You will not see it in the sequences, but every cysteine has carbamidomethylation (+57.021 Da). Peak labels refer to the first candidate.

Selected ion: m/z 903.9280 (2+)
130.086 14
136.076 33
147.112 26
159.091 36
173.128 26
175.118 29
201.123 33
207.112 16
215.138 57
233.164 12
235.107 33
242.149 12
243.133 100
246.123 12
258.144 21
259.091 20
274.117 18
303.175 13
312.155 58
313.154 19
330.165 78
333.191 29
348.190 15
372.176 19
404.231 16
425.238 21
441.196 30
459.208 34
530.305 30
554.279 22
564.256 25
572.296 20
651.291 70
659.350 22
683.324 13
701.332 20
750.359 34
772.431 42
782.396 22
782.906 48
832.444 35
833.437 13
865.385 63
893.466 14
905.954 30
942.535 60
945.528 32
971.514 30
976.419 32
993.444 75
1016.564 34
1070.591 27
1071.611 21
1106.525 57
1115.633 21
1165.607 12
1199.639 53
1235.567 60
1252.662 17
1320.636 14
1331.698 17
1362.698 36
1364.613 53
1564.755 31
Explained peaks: y1 (147.11); y2 (333.19); y3 (404.23); y4 (564.26); y5 (651.29); y6 (750.36); y7 (865.39); y8 (993.44); y9 (1106.53); y10 (1235.57); y11 (1364.61); b2 (243.13); b3 (330.17); b5 (572.30); b6 (701.33); y1-17 (130.09); y8-17 (976.42); b3-18 (312.16); b4-18 (425.24); b5-18 (554.28); b6-18 (683.32); a2 (215.14); internal SL-28 (173.13); internal SL (201.12); internal IQ (242.15); internal EE (259.09); internal LEE (372.18); internal ESLE (459.21); immonium W (159.09)
Candidate: LESLEEIQDVSCAWK
Confidence in the match: 0.99
Molecular formula: C78H123N19O28S | Calculated mass: 1805.8506 Da | Mass error: -5.0 ppm | Explained intensity: 55% | Backbone bonds with an ion: 13 of 14 | Protein's organism: Homo sapiens | Observed mass: 1805.841 Da

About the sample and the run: organism=Homo sapiens. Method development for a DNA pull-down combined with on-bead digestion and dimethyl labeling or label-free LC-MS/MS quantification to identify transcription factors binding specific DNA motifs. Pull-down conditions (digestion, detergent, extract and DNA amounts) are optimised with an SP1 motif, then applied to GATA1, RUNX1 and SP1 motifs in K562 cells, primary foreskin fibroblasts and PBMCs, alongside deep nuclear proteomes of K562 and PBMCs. How were the ions fragmented? By HCD.